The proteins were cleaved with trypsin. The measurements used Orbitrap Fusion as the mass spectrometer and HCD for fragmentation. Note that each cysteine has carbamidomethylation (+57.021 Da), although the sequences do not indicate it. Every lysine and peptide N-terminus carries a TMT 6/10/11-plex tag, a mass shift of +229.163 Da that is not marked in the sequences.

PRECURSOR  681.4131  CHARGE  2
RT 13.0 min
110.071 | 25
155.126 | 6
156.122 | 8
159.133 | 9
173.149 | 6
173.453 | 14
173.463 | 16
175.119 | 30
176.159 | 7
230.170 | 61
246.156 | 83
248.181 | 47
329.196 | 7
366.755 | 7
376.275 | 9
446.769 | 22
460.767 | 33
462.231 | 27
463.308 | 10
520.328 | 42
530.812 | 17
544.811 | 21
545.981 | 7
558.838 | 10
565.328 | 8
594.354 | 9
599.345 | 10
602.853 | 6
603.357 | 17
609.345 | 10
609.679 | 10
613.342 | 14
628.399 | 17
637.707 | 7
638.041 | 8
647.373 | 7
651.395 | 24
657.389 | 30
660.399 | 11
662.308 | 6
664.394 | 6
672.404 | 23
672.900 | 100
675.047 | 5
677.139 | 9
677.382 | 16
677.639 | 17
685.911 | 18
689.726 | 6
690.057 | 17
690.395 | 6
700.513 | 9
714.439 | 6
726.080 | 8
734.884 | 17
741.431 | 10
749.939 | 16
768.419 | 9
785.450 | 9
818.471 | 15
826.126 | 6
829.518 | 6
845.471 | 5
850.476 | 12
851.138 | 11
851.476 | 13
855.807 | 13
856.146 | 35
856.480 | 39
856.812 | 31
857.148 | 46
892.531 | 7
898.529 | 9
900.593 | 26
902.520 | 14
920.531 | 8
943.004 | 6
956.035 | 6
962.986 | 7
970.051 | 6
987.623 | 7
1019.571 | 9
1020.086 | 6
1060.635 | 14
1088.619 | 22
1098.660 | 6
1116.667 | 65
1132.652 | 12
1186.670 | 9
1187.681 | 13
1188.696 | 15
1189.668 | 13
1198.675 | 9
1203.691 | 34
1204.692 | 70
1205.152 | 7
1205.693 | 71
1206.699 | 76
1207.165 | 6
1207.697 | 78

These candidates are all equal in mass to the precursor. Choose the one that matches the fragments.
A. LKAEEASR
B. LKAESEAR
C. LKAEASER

B; LKAESEAR. b and y ions matched in the spectrum: 8 for A, 11 for B and 8 for C.

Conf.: 98%
Ion assignments:
y1: 175.119
tag ion: 230.170
y2: 246.156
y4: 462.231
b6++: 558.838
b7++: 594.354
y6: 662.308
prec-H2O++: 672.404
prec-NH3++: 672.900
b2: 700.513
b4: 900.593
b5: 987.623
y7: 1019.571
b6-H2O: 1098.660
b6: 1116.667